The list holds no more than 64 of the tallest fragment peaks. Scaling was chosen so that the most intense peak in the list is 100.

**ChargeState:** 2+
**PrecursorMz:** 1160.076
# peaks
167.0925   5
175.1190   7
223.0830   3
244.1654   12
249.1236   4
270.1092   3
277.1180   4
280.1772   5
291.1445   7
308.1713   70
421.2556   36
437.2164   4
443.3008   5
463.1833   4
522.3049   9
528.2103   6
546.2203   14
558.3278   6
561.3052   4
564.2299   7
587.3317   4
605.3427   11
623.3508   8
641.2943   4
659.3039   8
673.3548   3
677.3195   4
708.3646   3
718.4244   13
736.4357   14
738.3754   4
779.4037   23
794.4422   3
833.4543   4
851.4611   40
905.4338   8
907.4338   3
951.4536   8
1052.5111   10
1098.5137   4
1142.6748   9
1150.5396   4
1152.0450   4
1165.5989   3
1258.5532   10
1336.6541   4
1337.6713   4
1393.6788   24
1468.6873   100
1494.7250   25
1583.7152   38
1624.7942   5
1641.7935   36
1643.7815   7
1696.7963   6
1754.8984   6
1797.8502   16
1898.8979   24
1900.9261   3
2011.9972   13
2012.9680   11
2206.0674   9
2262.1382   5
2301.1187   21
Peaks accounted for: 1468.69 = y13, 308.17 = b2, 851.46 = b7, 1583.72 = y14, 421.26 = b3, 1898.90 = y17, 779.40 = y7, 1797.85 = y16, 736.44 = b6, 718.42 = b6-H2O, 605.34 = b5-H2O, 1258.55 = y11, 2206.07 = y19, 522.30 = b4, 951.45 = y9, 623.35 = b5, 175.12 = y1, 1696.80 = y15, 280.18 = a2, 677.32 = y12-H2O++, 249.12 = int(FT), 833.45 = b7-H2O, 1098.51 = y10, 708.36 = y6
Leading candidate: LH[+57.0215]LTTIDPIC[+57.0215]FGDAFTGVER
Confidence: probable, 85%
Also possible: -
Mods: carbamidomethylation on H2 and carbamidomethylation on C10 | Monoisotopic mass: 2318.1365 Da | Explained intensity: 59% | Cleavages seen: 13 of 19 | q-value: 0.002 | From protein: Vitellogenin (NEMVEDRAFT_v1g205229, A7S177) | Taxon: Nematostella vectensis | Measured neutral mass: 2318.137 Da | Stretches of unproven order: P8-I9, G12-D13, F15-E19

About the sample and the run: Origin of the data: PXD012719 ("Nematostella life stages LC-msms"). Derived from Nematostella vectensis. The protease here was trypsin. The experiment used Q Exactive as its mass spectrometer. These are deconvoluted peaks, so an ion of higher charge, the precursor included, can appear at its 1+ m/z.